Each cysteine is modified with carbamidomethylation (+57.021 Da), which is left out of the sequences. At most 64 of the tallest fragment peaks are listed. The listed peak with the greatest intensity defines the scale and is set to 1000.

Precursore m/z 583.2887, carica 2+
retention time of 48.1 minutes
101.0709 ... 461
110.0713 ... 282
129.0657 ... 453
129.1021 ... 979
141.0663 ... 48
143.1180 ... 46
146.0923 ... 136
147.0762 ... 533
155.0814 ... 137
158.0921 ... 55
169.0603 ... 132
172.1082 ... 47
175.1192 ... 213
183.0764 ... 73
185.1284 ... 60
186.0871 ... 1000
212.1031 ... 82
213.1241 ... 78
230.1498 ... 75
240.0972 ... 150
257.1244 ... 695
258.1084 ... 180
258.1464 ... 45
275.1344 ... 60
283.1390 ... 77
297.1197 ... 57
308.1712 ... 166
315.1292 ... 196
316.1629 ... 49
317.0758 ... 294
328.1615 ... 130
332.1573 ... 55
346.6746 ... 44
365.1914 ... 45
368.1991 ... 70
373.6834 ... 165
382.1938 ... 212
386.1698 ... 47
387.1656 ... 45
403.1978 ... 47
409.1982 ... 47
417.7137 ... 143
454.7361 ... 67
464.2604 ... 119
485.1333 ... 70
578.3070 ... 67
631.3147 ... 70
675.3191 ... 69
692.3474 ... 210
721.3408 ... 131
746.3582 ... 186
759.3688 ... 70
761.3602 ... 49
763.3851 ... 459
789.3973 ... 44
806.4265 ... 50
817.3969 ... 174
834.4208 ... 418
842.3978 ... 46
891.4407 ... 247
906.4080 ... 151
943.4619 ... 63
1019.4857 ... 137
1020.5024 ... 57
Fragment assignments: {"147.0762": "y2+ +AG", "275.1344": "y3+ +Q", "332.1573": "y4+ +G", "403.1978": "y5+ +A", "308.1712": "b3+ +LGH", "365.1914": "b4+ +G", "464.2604": "b5+ +V", "578.3070": "b6+ +N", "692.3474": "b7+ +N", "346.6746": "b7++", "763.3851": "b8+ +A", "382.1938": "b8++", "834.4208": "b9+ +A", "417.7137": "b9++", "891.4407": "b10+ +G", "129.0657": "y2-H2O+", "257.1244": "y3-H2O+", "258.1084": "y3-NH3+", "315.1292": "y4-NH3+", "386.1698": "y5-NH3+", "675.3191": "b7-NH3+", "746.3582": "b8-NH3+", "373.6834": "b8-NH3++", "817.3969": "b9-NH3+", "409.1982": "b9-NH3++", "143.1180": "a2+", "806.4265": "a9+", "158.0921": "NA-CO internal", "186.0871": "NA internal", "328.1615": "VNN internal", "101.0709": "Q immonium", "110.0713": "H immonium"}
First choice: LGHGVNNAAGQAG
Confidence: almost certain, 99%
Mods: none; Molecular formula: C47H76N18O17; Theoretical neutral mass: 1164.5636 Da; Error: -0.6 ppm; Matched intensity: 65%; Backbone bonds with an ion: 9 of 12; From protein: Isoform 2 of Suprabasin (SBSN, Q6UWP8-2); Residues: 115-127; Protein's organism: Homo sapiens; Observed mass: 1164.563 Da; Specificity: one end was not made by the enzyme; Order not fixed by the main ion series: L1-H3, A12-G13

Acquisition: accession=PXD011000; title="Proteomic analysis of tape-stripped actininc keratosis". Sample origin: Homo sapiens. Recorded for this sample: material: tape-stripped skin stratum corneum; clinical group: actinic keratosis. Proteins were cut into peptides with trypsin. The peptide ions were fragmented by HCD; the mass spectrometer was Q Exactive.